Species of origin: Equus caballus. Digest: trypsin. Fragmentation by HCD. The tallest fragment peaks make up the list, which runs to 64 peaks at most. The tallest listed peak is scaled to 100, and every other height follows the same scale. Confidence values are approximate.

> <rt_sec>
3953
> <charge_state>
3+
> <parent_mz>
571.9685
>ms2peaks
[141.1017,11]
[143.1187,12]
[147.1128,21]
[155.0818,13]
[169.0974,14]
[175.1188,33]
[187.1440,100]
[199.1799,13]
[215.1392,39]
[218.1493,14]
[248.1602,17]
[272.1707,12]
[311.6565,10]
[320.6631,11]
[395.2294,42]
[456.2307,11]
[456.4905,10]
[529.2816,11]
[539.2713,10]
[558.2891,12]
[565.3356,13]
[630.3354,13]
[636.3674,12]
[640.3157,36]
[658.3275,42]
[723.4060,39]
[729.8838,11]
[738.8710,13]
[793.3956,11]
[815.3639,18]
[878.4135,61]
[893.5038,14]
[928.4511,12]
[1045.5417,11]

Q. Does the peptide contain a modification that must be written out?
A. No.

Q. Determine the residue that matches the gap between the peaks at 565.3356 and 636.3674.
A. The interval measures 71.0318 and matches alanine (A), residue mass 71.0371.

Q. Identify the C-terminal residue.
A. Lysine, K.

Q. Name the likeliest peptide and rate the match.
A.
1. RANNTTYGLSAGIFTK (confidence 99%)

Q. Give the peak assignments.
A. y1 = 147.1128; y2 = 248.1602; b6-H2O++ = 320.6631; y3 = 395.2294; b4 = 456.2307; b5-H2O = 539.2713; y5 = 565.3356; a6 = 630.3354; y6 = 636.3674; b6-H2O = 640.3157; b6 = 658.3275; y7 = 723.4060; b8 = 878.4135; y9 = 893.5038

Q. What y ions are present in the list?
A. y1, y2, y3, y5, y6, y7 and y9.

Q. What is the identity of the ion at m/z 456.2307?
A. m/z 456.2307 corresponds to b4, i.e. the first 4 residues (RANN), charge 1+.